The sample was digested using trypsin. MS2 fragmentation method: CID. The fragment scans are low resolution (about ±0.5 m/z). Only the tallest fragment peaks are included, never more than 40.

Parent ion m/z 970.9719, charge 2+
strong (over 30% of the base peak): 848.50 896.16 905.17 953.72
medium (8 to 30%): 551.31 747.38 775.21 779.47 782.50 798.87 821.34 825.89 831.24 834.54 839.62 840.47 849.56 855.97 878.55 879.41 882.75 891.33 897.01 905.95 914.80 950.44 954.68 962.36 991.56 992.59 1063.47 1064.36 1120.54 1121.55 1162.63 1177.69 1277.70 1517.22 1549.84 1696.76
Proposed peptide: MSSSDLSAEKRVTGTSER [60%]
Fragment ions: 905.17 = y8+ or y17++, 775.21 = y14++, 1162.63 = y10+, 779.47 = b8+, 962.36 = precursor-H2O++